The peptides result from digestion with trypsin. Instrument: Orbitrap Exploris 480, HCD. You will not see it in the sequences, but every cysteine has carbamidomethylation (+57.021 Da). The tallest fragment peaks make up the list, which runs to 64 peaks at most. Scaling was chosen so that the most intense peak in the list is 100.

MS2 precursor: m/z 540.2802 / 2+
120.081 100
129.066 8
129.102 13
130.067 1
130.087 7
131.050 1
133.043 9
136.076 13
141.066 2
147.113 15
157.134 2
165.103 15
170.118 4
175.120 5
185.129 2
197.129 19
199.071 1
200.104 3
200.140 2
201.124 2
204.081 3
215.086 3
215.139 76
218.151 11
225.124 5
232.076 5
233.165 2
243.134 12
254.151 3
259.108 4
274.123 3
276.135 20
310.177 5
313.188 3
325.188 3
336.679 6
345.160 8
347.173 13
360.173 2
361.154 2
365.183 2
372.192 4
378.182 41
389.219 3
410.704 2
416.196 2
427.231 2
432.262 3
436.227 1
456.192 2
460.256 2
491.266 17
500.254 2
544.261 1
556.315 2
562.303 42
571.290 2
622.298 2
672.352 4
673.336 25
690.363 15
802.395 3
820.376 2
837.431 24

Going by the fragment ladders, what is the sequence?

Precursor at m/z 540.2802 and 2+, hence neutral mass 1078.546 Da.

Stepping through the y ions from the C-terminus, beginning from water plus a proton (19.018):
y1 147.113: +128.095 = K
y2 218.151: +71.038 = A
y3 378.182: +160.031 = C(+57.02)
y4 491.266: +113.084 = L/I
y5 562.303: +71.037 = A
y6 690.363: +128.060 = Q
y7 837.431: +147.068 = F
Between the last y ion and the whole peptide (MH+): 242.12 = a gap (could be E + L/I, or K + N, in either order)

Putting the steps together: {242.12}FQALCAK. This is not a full sequence. Leu and Ile weigh the same, so both are written L.

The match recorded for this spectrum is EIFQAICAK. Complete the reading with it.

Gap 242.12 -> EI (242.127)
Whole peptide: calculated 1078.548 Da, measured 1078.546.

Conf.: 99%
Fragment annotation:
120.081 → imm F
129.102 → y1-18
130.087 → y1-17
133.043 → imm C(cam)
147.113 → y1
157.134 → internal-AI-28
185.129 → internal-AI
200.104 → internal-QA
200.140 → y2-18
201.124 → y2-17
204.081 → internal-CA-28
215.139 → a2
218.151 → y2
225.124 → b2-18
232.076 → internal-CA
243.134 → b2
274.123 → internal-IC
276.135 → internal-FQ
313.188 → internal-QAI
345.160 → internal-AIC
347.173 → internal-FQA
360.173 → y3-18
361.154 → y3-17
372.192 → b3-18
378.182 → y3
389.219 → internal-IFQ
410.704 → y7-17^2+
416.196 → internal-AICA
460.256 → internal-IFQA
491.266 → y4
500.254 → b4-18
562.303 → y5
571.290 → b5-18
673.336 → y6-17
690.363 → y6
837.431 → y7